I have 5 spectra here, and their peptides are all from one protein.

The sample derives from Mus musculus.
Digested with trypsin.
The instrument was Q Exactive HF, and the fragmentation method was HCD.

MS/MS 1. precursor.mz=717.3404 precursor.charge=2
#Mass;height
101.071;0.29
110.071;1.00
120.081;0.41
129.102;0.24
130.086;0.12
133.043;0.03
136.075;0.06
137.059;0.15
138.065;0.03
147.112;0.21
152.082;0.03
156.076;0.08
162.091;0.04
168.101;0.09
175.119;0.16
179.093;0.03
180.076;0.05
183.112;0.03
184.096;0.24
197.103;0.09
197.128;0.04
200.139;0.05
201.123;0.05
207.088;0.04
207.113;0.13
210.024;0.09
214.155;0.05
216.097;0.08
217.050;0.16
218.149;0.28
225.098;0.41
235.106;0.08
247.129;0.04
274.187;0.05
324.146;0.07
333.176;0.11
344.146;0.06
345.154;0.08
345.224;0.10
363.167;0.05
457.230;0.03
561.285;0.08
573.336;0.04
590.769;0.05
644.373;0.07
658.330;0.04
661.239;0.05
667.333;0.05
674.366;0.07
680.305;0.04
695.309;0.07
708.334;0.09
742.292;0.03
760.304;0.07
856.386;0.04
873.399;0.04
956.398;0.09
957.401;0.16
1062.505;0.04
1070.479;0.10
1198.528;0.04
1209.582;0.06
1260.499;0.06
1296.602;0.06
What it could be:
1. HSFC[+57.0215]EVLK[+100.0160]DAK (very high)
What each peak is: 110.07 Imm-H, 120.08 Imm-F, 129.10 y1-H2O, 130.09 y1-NH3, 133.04 Imm-C(cam), 147.11 y1, 197.10 a2, 200.14 y2-H2O, 201.12 y2-NH3, 207.09 b2-H2O, 207.11 int(SF-CO), 218.15 y2, 225.10 b2, 235.11 int(SF), 333.18 y3, 344.15 int(K[+100.0160]D), 457.23 int(LK[+100.0160]D), 561.29 y4, 661.24 b5, 674.37 y5, 708.33 p-H2O^2, 742.29 b6-H2O, 760.30 b6, 873.40 b7, 1062.51 y8, 1198.53 b9-H2O, 1209.58 y9, 1296.60 y10

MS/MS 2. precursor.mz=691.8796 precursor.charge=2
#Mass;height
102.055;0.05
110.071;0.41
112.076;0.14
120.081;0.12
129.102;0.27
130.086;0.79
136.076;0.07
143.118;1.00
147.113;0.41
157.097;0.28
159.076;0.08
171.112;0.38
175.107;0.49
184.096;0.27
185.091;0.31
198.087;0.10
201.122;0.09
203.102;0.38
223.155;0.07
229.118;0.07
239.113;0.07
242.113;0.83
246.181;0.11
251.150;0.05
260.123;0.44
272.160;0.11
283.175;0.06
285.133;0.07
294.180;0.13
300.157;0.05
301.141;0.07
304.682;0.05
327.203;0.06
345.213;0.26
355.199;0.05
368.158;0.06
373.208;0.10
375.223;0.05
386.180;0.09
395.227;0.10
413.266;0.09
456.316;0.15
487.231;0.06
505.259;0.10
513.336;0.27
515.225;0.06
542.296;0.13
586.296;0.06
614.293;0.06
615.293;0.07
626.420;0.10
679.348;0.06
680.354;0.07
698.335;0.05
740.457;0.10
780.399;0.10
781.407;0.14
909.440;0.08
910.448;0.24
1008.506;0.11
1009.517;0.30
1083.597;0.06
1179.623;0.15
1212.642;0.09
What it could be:
1. AVEDK[+100.0160]NIGPLVK (very high)
What each peak is: 102.06 Imm-E, 129.10 y1-H2O, 130.09 y1-NH3, 143.12 a2, 147.11 y1, 171.11 b2, 246.18 y2, 272.16 a3, 300.16 b3, 456.32 y4, 513.34 y5, 542.30 y9^2, 626.42 y6, 740.46 y7, 909.44 b8-H2O, 1083.60 y9, 1212.64 y10
Apparently also in the isolation window: TTGIVETHFTFK, charge 2, m/z 690.86; its peaks: 203.10 b2, 260.12 b3, 294.18 y2, 373.21 b4, 395.23 y3, 780.40 y6, 1008.51 y8

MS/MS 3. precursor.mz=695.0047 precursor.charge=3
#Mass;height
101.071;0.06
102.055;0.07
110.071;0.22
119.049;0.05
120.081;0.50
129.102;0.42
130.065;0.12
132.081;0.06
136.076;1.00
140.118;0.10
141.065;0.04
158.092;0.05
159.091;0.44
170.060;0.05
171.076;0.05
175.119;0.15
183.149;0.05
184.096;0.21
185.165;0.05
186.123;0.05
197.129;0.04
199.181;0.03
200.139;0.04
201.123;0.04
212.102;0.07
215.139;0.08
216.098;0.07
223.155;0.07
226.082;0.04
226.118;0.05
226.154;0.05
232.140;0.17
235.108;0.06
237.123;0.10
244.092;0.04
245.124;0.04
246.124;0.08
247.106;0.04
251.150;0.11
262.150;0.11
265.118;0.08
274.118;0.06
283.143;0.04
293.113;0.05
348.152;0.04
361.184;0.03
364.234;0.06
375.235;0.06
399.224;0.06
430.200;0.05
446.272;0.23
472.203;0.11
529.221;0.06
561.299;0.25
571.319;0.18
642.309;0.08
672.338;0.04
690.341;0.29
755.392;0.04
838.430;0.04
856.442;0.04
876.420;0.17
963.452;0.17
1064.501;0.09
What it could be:
1. NEK[+100.0160]GLLTYTSWEDALSR (very high)
What each peak is: 102.06 Imm-E, 136.08 Imm-Y, 158.09 y1-NH3, 159.09 Imm-W, 175.12 y1, 197.13 int(LT-H2O), 201.12 int(LS), 215.14 int(LT), 216.10 a2, 226.08 b2-H2O, 244.09 b2, 245.12 y2-NH3, 246.12 int(SW-CO), 262.15 y2, 265.12 b4^2, 274.12 int(SW), 375.24 y3, 399.22 int(K[+100.0160]GL), 430.20 y7-NH3^2, 446.27 y4, 472.20 b3, 529.22 b4, 561.30 y5, 642.31 b5, 690.34 y6, 755.39 b6, 838.43 b7-H2O, 856.44 b7, 876.42 y7, 963.45 y8, 1064.50 y9

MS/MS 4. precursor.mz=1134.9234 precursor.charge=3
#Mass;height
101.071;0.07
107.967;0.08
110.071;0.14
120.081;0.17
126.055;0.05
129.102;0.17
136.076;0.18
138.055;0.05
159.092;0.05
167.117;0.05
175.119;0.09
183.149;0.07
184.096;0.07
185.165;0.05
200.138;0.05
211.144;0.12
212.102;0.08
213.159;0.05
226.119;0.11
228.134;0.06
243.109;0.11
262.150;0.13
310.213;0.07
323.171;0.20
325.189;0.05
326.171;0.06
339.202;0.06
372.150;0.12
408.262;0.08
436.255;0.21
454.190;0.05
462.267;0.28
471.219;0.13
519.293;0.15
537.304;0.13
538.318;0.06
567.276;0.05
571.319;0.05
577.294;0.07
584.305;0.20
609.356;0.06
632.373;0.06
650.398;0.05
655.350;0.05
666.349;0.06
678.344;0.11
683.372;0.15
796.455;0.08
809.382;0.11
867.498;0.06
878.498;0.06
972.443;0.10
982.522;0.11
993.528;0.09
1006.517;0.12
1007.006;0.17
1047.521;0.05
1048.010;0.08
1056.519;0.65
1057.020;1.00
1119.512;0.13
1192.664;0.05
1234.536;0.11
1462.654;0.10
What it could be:
1. LVNQEVLADPLVPPQLTIK[+100.0160]DFYMTDSISR (very high)
What each peak is: 101.07 Imm-Q, 120.08 Imm-F, 136.08 Imm-Y, 175.12 y1, 183.15 int(PL-CO), 185.17 a2, 211.14 int(PL), 213.16 b2, 226.12 int(PQ), 243.11 int(NQ), 262.15 y2, 310.21 int(PLV), 323.17 int(PPQ), 326.17 int(DPL), 339.20 int(PQL), 372.15 int(NQE), 436.26 int(PPQL), 462.27 y4, 471.22 int(VNQE), 537.30 int(PPQLT), 567.28 b5-NH3, 577.29 y5, 584.31 b5, 632.37 int(PLVPPQ), 666.35 b6-NH3, 678.34 y6, 683.37 b6, 796.46 b7, 809.38 y7, 867.50 b8, 972.44 y8, 982.52 b9, 1047.52 y17-H2O^2, 1048.01 y17-NH3^2, 1056.52 y17^2, 1057.02 y17^2+i, 1119.51 y9, 1192.66 b11, 1234.54 y10, 1462.65 y11

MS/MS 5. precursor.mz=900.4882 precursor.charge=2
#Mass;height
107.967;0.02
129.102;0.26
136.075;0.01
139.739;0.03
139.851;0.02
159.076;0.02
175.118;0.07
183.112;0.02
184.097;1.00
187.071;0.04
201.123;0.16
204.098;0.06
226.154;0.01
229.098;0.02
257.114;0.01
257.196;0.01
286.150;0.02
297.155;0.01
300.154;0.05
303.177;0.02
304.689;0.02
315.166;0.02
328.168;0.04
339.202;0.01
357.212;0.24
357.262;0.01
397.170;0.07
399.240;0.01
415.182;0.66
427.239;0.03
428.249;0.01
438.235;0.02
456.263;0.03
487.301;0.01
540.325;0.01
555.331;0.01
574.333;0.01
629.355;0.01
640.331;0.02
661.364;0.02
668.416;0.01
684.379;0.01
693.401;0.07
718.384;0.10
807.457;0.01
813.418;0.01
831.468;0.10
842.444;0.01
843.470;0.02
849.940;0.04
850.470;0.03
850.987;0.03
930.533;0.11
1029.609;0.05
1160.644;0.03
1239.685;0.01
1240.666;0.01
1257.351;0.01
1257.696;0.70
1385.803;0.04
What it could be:
1. DAK[+100.0160]KPMVVLGSSALQR (very high)
What each peak is: 159.08 a2, 175.12 y1, 187.07 b2, 226.15 int(KP), 229.10 int(PM), 286.15 y2-NH3, 300.15 int(AK[+100.0160]), 303.18 y2, 328.17 int(PMV), 357.21 int(K[+100.0160]K), 397.17 b3-H2O, 399.24 y3-NH3, 415.18 b3, 427.24 int(PMVV), 428.25 int(AK[+100.0160]K), 456.26 int(KPMV), 487.30 y4, 540.33 int(PMVVL), 574.33 y5, 629.36 y12^2, 640.33 b5, 661.36 y6, 693.40 y13^2, 718.38 y7, 807.46 y14^2, 831.47 y8, 930.53 y9, 1029.61 y10, 1160.64 y11, 1239.69 y12-H2O, 1240.67 y12-NH3, 1257.70 y12, 1385.80 y13

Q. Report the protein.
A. NADH-ubiquinone oxidoreductase 75 kDa subunit, mitochondrial (Ndufs1, Q91VD9).

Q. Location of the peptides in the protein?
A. AVEDKNIGPLVK (159-170), NEKGLLTYTSWEDALSR (309-325), HSFCEVLKDAK (460-470), DAKKPMVVLGSSALQR (468-483), LVNQEVLADPLVPPQLTIKDFYMTDSISR (674-702).

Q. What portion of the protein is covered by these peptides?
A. 11%, that is 82 of 727 residues.